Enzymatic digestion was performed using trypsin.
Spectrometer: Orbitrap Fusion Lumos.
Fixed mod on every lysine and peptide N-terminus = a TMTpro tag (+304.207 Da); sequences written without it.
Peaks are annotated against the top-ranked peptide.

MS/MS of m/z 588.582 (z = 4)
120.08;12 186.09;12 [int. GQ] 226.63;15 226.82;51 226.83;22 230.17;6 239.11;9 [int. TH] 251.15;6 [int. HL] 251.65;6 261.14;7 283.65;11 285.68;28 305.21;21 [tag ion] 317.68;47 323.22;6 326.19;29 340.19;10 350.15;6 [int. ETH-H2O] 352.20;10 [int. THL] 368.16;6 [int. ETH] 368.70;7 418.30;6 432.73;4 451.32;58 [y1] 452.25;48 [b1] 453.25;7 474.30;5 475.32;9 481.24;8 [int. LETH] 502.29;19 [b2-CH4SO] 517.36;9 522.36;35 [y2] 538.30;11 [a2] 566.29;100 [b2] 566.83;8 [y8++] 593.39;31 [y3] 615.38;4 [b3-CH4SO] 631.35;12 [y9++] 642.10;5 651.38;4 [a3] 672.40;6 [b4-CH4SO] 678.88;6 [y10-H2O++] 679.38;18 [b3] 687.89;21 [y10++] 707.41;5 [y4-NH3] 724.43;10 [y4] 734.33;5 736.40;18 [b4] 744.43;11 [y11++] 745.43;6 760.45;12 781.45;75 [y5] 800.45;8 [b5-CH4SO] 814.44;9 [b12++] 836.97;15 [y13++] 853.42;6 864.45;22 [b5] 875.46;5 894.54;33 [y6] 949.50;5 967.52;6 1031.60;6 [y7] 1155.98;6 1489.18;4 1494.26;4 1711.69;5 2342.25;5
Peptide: M[Oxidation]NIGQILETHLGMAAK [very high, 99%]
Modified residues: oxidation on M1
Monoisotopic mass: 2350.2998 Da
Explained intensity: 64%
Cleavages seen: 15 of 15
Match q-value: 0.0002
Observed mass: 2350.299 Da
Residues whose order the peaks leave open: none